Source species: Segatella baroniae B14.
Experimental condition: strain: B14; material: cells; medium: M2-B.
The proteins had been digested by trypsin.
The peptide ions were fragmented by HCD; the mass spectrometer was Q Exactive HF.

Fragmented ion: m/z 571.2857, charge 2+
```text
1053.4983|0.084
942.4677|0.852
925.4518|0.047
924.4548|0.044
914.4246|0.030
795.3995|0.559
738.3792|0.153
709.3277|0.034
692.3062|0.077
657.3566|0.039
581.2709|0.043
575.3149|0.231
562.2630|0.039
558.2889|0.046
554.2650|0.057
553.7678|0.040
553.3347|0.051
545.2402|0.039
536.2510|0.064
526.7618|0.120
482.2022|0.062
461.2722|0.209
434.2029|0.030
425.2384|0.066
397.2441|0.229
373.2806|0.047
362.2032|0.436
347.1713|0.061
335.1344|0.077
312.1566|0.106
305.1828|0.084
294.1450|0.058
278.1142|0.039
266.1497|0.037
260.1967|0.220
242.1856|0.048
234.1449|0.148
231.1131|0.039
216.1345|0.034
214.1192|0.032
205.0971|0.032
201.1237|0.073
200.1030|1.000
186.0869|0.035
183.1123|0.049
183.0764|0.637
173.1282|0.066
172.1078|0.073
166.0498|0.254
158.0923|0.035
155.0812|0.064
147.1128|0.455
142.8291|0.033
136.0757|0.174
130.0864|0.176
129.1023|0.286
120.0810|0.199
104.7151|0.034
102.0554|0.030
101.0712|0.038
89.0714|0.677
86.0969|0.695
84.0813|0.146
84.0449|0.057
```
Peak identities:
147.1128,y1
234.1449,y2
305.1828,y3
362.2032,y4
461.2722,y5
575.3149,y6
738.3792,y7
795.3995,y8
942.4677,y9
200.1030,b2
347.1713,b3
129.1023,y1-H2O
130.0864,y1-NH3
216.1345,y2-H2O
558.2889,y6-NH3
924.4548,y9-H2O
1053.4983,y10-NH3
526.7618,y10-H2O^2+
183.0764,b2-NH3
172.1078,a2
205.0971,int. FG
214.1192,int. NV
278.1142,int. YN
335.1344,int. GYN
434.2029,int. GYNV
482.2022,int. FGYN
84.0449,Imm-Q-NH3
84.0813,Imm-K-NH3
101.0712,Imm-Q
120.0810,Imm-F
136.0757,Imm-Y
925.4518,y9-H2O isotope
Candidates, best first:
#1 AQFGYNVGASK | 99%
Modifications: none
Error: +0.4 ppm
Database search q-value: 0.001
Protein: TonB-dependent receptor, plug (PBR_0363, D8DY14)
Taxon: Segatella baroniae
Stretches of unproven order: A1-Q2